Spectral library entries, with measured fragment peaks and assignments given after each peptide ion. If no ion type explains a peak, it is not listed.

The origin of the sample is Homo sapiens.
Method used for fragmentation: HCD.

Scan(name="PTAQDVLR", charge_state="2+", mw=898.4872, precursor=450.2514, MZ=[145.0973, 155.0817, 158.0924, 171.1129, 173.0923, 175.1190, 181.0972, 199.1078, 200.1039, 244.0927, 252.1339, 270.1446, 271.1760, 288.2031, 315.1308, 328.1874, 343.1617, 387.2715, 398.2043, 414.1962, 416.1782, 441.7411, 485.2714, 502.2988, 513.2300, 613.3310, 630.3574, 684.3670, 701.3939, 784.4328, 802.4415], RelativeIntensity=[4, 2, 4, 38, 2, 21, 13, 19, 2, 3, 9, 2, 3, 6, 4, 1, 2, 26, 2, 1, 2, 2, 1, 18, 4, 8, 25, 4, 100, 9, 96], label=["internal TA-CO", "internal TA-H2O", "y1-NH3", "a2", "internal TA", "y1", "b2-H2O", "b2", "internal AQ", "internal QD", "b3-H2O", "b3", "y2-NH3", "y2", "internal AQD", "internal DVL", "internal QDV", "y3", "b4", "internal AQDV", "internal TAQD", "precursor-NH3^2", "y4-NH3", "y4", "b5", "y5-NH3", "y5", "y6-NH3", "y6", "y7-H2O", "y7"])
Match confidence: 0.99

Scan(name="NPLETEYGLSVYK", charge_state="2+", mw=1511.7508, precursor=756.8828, MZ=[129.1021, 130.0863, 136.0757, 147.1129, 183.1493, 184.1082, 195.0766, 211.1442, 212.1033, 215.1392, 231.0977, 243.1348, 292.1657, 297.1927, 307.1765, 308.1602, 310.1763, 325.1873, 340.1871, 409.2466, 426.2327, 436.2192, 437.2044, 441.2354, 454.2303, 496.2774, 537.2667, 538.2531, 555.2799, 570.2805, 609.3658, 642.3301, 651.3348, 666.3893, 667.2930, 684.3192, 690.8558, 699.8623, 733.3413, 747.8777, 829.4493, 847.3878, 887.3787, 904.4007, 940.4767, 958.4888, 999.4843, 1000.4656, 1017.4865, 1041.5281, 1059.5374, 1087.4996, 1104.5248, 1170.5703, 1185.5768, 1186.5654, 1188.5806, 1301.6659, 1348.6510], RelativeIntensity=[4, 2, 5, 10, 4, 10, 7, 5, 29, 4, 3, 7, 1, 4, 12, 23, 25, 49, 7, 7, 5, 3, 15, 2, 41, 26, 4, 5, 10, 2, 7, 7, 6, 33, 4, 11, 7, 66, 1, 64, 43, 8, 1, 4, 3, 32, 1, 2, 8, 4, 100, 2, 1, 14, 6, 1, 89, 25, 1], label=["y1-H2O", "y1-NH3", "imm. Y", "y1", "internal PL-CO", "a2", "b2-NH3", "internal PL", "b2", "internal LE-CO", "internal ET", "internal LE", "y2-H2O", "a3", "b3-H2O", "b3-NH3", "y2", "b3", "internal PLE", "y3", "a4", "b4-H2O", "b4-NH3", "internal PLET", "b4", "y4", "b5-H2O", "b5-NH3", "b5", "internal PLETE", "y5", "y11-H2O^2", "y11^2", "y6", "b6-NH3", "b6", "y12-H2O^2", "y12^2", "internal PLETEY", "precursor-H2O^2", "y7", "b7", "b8-NH3", "b8", "y8-H2O", "y8", "b9-H2O", "b9-NH3", "b9", "y9-H2O", "y9", "b10-NH3", "b10", "y10-H2O", "b11-H2O", "b11-NH3", "y10", "y11", "b12-H2O"])
Match confidence: 0.99